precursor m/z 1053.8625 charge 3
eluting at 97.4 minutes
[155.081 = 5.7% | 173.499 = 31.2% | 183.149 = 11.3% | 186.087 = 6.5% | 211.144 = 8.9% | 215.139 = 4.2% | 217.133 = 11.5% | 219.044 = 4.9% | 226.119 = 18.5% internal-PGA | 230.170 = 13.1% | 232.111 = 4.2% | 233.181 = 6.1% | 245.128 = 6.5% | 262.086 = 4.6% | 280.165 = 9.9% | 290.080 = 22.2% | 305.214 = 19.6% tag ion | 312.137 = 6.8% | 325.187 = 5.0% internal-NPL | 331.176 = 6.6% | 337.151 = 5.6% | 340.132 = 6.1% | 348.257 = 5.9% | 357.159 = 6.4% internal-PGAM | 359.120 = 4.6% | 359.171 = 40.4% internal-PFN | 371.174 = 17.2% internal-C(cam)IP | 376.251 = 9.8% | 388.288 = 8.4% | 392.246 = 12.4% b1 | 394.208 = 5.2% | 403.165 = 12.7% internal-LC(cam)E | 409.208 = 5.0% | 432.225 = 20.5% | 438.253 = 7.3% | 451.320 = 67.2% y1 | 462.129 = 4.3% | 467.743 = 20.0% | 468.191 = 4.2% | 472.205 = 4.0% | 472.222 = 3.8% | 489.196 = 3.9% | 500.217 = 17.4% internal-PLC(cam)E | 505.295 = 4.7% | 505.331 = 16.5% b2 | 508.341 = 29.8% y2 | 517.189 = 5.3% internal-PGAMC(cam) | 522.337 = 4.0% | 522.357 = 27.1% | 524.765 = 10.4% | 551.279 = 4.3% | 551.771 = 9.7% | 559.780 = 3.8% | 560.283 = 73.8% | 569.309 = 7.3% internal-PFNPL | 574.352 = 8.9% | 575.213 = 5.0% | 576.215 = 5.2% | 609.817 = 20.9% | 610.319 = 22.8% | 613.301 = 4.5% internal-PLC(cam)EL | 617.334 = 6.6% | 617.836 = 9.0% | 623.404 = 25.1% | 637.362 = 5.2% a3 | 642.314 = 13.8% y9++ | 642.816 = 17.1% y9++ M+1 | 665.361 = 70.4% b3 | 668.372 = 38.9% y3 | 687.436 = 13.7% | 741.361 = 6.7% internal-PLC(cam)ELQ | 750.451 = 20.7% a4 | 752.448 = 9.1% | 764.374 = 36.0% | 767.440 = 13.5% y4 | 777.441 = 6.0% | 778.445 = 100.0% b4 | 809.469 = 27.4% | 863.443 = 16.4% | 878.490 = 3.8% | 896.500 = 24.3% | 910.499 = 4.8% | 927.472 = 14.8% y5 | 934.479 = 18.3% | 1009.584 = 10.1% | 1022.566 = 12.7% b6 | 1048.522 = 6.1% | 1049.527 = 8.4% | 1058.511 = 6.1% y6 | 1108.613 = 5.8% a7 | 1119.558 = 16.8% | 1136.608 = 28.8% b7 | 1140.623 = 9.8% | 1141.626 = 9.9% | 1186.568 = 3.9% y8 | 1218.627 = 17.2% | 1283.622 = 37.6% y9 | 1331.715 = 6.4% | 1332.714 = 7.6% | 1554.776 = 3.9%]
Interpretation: (tmtpro)-SLC(cam)IPFNPLC(cam)ELQPGAMC(cam)VC(cam)GK(tmtpro)
Estimated confidence: 99%
Competing matches: none close
Molecular formula: C124[13C]14H225N31[15N]4O38S5
Calculated monoisotopic mass: 3158.5704 Da
Precursor neutral mass: 3158.566 Da

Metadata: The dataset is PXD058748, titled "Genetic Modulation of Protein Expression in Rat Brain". The origin of the sample is Rattus norvegicus. Recorded for this sample: material: whole brain. For digestion, trypsin was used. Measured on Orbitrap Fusion (HCD).